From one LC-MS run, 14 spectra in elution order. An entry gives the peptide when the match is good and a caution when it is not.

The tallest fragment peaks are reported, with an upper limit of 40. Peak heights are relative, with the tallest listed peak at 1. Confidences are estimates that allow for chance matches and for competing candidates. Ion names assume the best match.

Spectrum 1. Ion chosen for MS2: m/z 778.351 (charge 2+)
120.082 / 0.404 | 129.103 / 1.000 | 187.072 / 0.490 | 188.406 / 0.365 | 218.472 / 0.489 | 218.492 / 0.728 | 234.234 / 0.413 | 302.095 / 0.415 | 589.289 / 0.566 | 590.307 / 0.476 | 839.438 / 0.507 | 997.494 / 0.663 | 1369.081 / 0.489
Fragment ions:
y9 997.494
y5 589.289
y7 839.438
b2 187.072
b3 302.095
Ranked matches:
1. DADDAASAHIEEGVR (prob. 90%)
Stretches of unproven order: D1-A2, D4-A6, S7-A8, H9-I10, E11-R15

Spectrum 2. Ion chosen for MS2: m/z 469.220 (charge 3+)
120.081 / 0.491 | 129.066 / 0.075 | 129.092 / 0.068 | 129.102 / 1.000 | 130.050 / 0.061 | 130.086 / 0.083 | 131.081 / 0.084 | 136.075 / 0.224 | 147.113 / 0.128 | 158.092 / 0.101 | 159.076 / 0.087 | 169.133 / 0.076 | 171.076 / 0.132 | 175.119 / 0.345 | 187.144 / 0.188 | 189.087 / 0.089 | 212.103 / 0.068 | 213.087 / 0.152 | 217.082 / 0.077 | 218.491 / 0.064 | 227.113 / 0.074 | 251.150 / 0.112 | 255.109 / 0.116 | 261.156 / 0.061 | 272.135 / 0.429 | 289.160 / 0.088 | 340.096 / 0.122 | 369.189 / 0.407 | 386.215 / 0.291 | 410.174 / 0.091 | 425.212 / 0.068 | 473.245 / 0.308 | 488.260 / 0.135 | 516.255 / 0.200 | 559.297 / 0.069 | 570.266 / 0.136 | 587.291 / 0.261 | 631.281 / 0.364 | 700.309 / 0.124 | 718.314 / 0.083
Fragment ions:
y1 175.119
y9²⁺ 516.255
b2-H2O 213.087
y1-NH3 158.092
y7²⁺ 410.174
y6 718.314
Ranked matches:
1. TESGVITDPEDSR (prob. 90%)
Stretches of unproven order: T1-G4, V5-I6, D8-S12

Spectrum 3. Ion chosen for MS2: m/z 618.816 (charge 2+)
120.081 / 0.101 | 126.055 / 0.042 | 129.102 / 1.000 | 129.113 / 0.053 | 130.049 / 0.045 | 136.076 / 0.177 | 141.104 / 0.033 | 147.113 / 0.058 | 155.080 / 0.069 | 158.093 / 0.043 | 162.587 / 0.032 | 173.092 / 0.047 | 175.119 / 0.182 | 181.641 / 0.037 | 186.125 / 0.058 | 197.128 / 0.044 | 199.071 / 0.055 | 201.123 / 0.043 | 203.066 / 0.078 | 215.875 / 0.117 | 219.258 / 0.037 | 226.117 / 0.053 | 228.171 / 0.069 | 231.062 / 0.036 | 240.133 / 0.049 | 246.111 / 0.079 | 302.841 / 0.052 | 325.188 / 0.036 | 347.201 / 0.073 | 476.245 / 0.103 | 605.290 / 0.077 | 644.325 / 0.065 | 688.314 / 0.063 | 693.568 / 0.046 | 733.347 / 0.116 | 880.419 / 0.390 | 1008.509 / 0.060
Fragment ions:
y7 880.419
y1 175.119
y6 733.347
y4 476.245
Imm-F 120.081
y5 605.290
y3 347.201
y8 1008.509
Imm-R 129.113
b1 130.049
a2 201.123
y1-NH3 158.093
Ranked matches:
1. (+42.01)-SVKFQEEATR (prob. 99%)
Stretches of unproven order: A8-T9

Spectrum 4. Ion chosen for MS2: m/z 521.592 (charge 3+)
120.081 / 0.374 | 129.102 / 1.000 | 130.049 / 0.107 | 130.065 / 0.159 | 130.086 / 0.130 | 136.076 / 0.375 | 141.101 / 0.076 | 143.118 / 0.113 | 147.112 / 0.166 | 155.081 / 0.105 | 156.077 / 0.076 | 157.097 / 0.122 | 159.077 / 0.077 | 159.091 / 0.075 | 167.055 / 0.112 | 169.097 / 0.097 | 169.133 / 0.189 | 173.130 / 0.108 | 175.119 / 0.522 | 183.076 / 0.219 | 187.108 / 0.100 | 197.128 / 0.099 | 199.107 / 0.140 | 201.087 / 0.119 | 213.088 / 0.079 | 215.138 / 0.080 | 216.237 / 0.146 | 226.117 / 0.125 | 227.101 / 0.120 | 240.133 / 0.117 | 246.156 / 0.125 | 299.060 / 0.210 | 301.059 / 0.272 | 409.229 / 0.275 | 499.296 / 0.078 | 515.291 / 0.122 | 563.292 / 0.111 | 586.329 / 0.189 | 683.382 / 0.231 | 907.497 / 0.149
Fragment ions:
y1 175.119
Imm-F 120.081
y7-CH4SO 683.382
y6-CH4SO 586.329
y2 246.156
y5 563.292
y5-CH4SO 499.296
Ranked matches:
1. KFNPEEAPSGM(+15.99)LAR (prob. 40%)
2. KFNPEEAPSGM(+15.99)IAR (prob. 15%)

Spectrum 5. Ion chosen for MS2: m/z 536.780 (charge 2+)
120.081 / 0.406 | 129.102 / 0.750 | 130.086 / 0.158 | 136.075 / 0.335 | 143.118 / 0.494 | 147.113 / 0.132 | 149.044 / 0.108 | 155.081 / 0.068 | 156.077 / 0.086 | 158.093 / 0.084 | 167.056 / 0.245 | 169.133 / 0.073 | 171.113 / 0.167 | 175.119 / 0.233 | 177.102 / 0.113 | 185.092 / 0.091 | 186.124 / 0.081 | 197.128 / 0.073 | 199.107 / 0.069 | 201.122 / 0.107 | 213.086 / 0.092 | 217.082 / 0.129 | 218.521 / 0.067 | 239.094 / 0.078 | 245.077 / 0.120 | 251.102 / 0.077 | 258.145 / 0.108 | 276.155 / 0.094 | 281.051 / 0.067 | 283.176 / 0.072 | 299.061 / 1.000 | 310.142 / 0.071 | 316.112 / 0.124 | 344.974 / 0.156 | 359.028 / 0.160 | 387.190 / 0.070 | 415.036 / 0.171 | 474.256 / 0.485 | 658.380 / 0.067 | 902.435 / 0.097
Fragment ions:
y1-H2O 129.102
a2 143.118
y4 474.256
b2 171.113
y1-NH3 130.086
y1 147.113
int. DEA 316.112
a3 258.145
y2 276.155
y6 658.380
Ranked matches:
1. GLDEALPTEK (prob. 99%)
Stretches of unproven order: G1-L2, D3-E4, A5-L6, P7-T8

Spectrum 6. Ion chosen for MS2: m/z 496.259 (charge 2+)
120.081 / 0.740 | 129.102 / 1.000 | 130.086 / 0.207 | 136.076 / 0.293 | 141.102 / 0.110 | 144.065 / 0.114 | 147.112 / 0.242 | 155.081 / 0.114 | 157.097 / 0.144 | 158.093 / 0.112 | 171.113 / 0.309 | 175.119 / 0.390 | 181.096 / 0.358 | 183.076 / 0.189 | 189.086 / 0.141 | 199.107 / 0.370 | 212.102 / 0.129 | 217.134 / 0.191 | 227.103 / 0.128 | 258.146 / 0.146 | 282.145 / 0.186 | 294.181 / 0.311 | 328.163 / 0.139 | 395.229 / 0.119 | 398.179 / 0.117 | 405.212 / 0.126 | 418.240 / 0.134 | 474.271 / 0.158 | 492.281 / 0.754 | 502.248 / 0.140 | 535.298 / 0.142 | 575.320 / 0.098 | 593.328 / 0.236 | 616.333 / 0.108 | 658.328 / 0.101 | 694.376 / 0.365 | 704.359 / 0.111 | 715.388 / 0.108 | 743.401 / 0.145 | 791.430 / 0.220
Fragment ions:
y1-H2O 129.102
y4 492.281
Imm-F 120.081
y6 694.376
y2 294.181
y1 147.112
y5 593.328
y7 791.430
y1-NH3 130.086
b2-H2O 183.076
y4-H2O 474.271
y3 395.229
y5-H2O 575.320
Ranked matches:
1. (+42.01)-SAPTTPTFK (prob. 99%)
Stretches of unproven order: S1-A2

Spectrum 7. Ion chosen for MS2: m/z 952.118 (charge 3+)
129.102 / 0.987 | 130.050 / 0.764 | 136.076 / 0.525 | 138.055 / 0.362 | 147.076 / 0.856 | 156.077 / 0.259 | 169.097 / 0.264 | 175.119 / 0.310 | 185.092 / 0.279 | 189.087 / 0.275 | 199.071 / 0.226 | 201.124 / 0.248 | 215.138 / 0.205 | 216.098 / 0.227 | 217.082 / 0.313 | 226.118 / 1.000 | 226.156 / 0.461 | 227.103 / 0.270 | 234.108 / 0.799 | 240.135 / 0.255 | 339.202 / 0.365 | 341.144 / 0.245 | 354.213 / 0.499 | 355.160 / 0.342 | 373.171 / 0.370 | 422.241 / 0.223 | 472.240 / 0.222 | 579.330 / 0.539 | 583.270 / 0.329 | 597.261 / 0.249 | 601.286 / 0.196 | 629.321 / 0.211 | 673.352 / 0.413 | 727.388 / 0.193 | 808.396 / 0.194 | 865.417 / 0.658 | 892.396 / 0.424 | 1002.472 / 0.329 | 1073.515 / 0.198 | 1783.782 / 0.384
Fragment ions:
y9 865.417
y5 579.330
Imm-Y 136.076
int. PKQ 354.213
y17²⁺ 892.396
y17 1783.782
b4-H2O 373.171
y10 1002.472
y1 175.119
b2 189.087
b5-H2O 472.240
y11 1073.515
b6-H2O 601.286
y8 808.396
Ranked matches:
1. STTTVEVPKQPPEEEEAHGGGDYGLAR (prob. 90%)
Stretches of unproven order: S1-T2, T3-Q10, P11-E16, G20-D22, Y23-A26

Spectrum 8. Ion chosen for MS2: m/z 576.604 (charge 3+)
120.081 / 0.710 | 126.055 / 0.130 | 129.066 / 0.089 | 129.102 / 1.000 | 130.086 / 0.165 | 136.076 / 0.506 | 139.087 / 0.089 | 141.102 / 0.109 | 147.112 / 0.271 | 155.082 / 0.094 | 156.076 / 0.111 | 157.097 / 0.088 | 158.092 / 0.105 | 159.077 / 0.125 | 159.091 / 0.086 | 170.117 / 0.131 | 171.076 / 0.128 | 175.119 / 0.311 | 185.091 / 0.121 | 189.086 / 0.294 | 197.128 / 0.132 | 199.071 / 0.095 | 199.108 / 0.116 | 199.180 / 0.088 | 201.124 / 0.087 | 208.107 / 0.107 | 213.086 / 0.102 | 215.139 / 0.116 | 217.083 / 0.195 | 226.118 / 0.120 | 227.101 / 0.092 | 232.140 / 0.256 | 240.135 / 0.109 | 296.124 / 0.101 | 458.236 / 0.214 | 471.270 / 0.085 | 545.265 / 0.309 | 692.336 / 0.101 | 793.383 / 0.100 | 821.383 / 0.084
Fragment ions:
Imm-F 120.081
Imm-Y 136.076
y1 175.119
y5 545.265
a2 189.086
y2 232.140
y4 458.236
b2 217.083
int. SP 185.091
int. PE-CO 199.108
y1-NH3 158.092
y6 692.336
y7 793.383
b2-H2O 199.071
int. PE 227.101
int. SP-CO 157.097
b7 821.383
Ranked matches:
1. SEYDRGINTFSPEGR (prob. 99%)
Stretches of unproven order: S1-E2, Y3-I7, P12-E13

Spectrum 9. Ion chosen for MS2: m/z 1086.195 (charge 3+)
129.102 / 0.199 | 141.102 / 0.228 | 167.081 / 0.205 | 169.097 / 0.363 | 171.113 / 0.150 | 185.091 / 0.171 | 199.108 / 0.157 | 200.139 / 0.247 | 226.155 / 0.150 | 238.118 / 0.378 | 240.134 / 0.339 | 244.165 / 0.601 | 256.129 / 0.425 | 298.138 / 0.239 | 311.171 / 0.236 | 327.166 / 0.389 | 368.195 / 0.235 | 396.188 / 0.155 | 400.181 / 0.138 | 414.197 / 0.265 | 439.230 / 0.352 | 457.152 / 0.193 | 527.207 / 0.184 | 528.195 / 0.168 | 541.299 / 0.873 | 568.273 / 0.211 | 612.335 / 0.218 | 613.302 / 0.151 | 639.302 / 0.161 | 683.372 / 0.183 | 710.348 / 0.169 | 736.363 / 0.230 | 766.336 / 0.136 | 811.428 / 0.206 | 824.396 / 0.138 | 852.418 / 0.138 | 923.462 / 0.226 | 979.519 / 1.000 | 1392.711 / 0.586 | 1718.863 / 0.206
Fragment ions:
y11 979.519
y5 541.299
y2 244.165
y15 1392.711
int. APS 256.129
int. APSA 327.166
int. APS-H2O 238.118
int. AP 169.097
int. PAAAGA 439.230
int. APA 240.134
int. PTSQ 414.197
int. PAE 298.138
int. APAA 311.171
int. PAAAG 368.195
int. AP-CO 141.102
y6 612.335
y19 1718.863
y9 811.428
int. PS-H2O 167.081
y1-H2O 129.102
b4-NH3 457.152
b5-H2O 527.207
y7 683.372
int. PS 185.091
b5-NH3 528.195
int. PT 199.108
int. VA 171.113
y2-H2O 226.155
b8-H2O 766.336
Ranked matches:
1. QTEDAPAAAGAEAANVAPSAAPTSQPAGAAAPAEPK (prob. 60%)

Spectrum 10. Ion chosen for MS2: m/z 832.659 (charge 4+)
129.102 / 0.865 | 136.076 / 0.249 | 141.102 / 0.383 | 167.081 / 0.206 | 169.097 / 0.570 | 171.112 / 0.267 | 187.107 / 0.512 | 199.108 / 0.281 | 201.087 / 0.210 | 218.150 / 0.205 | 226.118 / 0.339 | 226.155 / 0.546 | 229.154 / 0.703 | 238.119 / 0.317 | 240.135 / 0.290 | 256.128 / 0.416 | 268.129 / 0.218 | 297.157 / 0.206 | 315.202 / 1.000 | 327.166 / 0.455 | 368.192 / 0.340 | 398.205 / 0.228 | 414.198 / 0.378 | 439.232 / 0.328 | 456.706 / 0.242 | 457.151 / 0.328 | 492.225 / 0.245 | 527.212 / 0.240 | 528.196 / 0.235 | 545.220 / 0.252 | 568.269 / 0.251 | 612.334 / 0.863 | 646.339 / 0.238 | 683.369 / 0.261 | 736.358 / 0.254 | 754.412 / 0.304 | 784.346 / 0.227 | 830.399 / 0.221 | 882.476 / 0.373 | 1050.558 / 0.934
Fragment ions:
y3 315.202
y12 1050.558
y6 612.334
int. APSA 327.166
int. APS 256.128
int. PTSQ 414.198
int. PAAAG 368.192
int. PAG 226.118
int. PAAAGA 439.232
int. APS-H2O 238.119
y8 754.412
int. APA 240.135
y7 683.369
b5 545.220
b5-H2O 527.212
b5-NH3 528.196
b8 784.346
int. QPA 297.157
y2 218.150
Ranked matches:
1. QTEDAPAAAGAEAANVAPSAAPTSQPAGAAAPAEPKA (prob. 90%)
Stretches of unproven order: Q1-A5, P6-A8, A9-Q25, P26-A29, P32-E34, K36-A37

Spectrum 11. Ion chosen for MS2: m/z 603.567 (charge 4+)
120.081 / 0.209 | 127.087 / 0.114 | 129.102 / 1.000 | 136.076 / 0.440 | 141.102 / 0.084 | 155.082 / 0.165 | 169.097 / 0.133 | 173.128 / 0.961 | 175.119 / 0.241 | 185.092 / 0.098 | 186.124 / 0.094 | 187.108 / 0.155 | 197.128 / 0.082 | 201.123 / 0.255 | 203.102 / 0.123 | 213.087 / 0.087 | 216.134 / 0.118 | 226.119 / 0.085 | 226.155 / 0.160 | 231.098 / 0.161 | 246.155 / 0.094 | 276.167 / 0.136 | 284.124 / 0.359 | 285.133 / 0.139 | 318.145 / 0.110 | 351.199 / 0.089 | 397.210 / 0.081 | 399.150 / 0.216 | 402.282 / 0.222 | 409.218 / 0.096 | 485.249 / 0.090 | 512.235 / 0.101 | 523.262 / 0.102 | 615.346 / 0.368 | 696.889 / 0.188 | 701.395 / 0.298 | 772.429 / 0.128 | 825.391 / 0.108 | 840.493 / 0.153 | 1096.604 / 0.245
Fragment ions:
Imm-Y 136.076
y5 615.346
y1 175.119
y7 840.493
y2 276.167
b2 216.134
Ranked matches:
1. SKTEIDVSYDKAYAPKPLETR (prob. 90%)
Stretches of unproven order: S1-K2, T3-A14, P15-K16, P17-E19

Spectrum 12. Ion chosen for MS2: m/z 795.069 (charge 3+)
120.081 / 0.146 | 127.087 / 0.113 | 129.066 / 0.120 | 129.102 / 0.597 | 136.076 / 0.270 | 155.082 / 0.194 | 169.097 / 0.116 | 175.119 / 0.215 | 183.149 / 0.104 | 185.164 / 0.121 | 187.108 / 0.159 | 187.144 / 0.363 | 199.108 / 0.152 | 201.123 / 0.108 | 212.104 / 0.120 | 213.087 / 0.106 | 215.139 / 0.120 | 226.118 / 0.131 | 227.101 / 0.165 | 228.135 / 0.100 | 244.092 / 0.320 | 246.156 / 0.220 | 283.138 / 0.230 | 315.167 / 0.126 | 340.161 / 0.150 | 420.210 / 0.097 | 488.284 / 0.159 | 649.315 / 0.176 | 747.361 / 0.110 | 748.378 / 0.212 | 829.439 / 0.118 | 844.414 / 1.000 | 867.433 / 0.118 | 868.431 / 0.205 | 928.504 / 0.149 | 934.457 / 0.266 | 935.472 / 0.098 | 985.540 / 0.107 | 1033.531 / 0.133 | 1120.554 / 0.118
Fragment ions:
y8 844.414
int. PGQ 283.138
y2 246.156
y1 175.119
y4 488.284
int. GPGQ 340.161
int. GPG 212.104
y7 747.361
Ranked matches:
1. GSPPPPETPIVGPGQQPGSDIEAR (prob. 60%)
Apparently also in the isolation window: GADVQSVWVTGASGEK (2+, m/z 795.89): b2 129.066, b3 244.092, y4 420.210, y7 649.315, y9 934.457, y10 1033.531

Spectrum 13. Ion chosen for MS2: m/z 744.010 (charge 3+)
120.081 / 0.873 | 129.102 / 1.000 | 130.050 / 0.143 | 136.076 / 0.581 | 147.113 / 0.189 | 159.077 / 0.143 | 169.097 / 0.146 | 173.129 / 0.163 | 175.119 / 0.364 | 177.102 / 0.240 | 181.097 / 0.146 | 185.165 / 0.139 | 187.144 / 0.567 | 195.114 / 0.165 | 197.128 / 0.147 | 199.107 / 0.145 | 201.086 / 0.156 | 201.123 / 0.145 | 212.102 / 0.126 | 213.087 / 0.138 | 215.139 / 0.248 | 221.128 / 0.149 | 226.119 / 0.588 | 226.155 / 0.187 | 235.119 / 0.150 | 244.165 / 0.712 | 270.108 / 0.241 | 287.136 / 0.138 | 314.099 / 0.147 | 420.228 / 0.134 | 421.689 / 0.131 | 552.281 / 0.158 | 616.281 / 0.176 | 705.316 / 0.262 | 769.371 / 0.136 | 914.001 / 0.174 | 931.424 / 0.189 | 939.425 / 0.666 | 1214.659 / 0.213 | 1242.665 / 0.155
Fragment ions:
Imm-F 120.081
y8 939.425
y1 175.119
y6 705.316
b3-NH3 270.108
y3²⁺ 181.097
b3 287.136
y7²⁺ 421.689
Ranked matches:
1. QGTPQPTATFFDPHNTEGER (prob. 90%)
Stretches of unproven order: Q1-T3, P4-D12, N15-E17, G18-E19

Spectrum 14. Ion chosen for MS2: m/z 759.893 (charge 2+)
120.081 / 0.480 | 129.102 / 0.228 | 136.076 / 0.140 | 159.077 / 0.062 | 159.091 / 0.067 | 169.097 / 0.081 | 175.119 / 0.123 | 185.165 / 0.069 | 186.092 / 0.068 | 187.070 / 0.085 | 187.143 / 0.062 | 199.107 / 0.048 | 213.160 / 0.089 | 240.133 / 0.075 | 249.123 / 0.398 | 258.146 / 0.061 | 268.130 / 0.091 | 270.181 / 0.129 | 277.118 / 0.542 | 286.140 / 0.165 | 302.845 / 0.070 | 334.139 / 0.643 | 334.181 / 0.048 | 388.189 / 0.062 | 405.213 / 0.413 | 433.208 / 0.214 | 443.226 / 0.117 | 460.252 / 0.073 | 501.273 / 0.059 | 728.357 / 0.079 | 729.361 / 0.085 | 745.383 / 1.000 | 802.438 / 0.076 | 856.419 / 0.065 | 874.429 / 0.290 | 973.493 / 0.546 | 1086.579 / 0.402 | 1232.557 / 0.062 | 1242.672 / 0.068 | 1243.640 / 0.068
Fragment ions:
y7 745.383
b3 334.139
y9 973.493
b2 277.118
Imm-F 120.081
a4 405.213
y10 1086.579
a2 249.123
y8 874.429
b4 433.208
int. EGV 286.140
int. GVI 270.181
y1 175.119
y4-NH3 443.226
int. EGV-H2O 268.130
int. VI 213.160
int. EG 187.070
y7-NH3 728.357
y4 460.252
int. VI-CO 185.165
y12 1242.672
y8-H2O 856.419
int. EG-CO 159.077
int. PT 199.107
Ranked matches:
1. FEGVIVEPTSPTSR (prob. 99%)
Stretches of unproven order: F1-E2, P8-S10, P11-S13

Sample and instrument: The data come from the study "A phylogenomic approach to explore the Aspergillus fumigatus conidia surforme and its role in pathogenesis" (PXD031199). Experimental condition: material: conidial surface peptides (trypsin shaving); medium: potato dextrose agar. The proteins were cleaved with trypsin. Instrument: Q Exactive HF.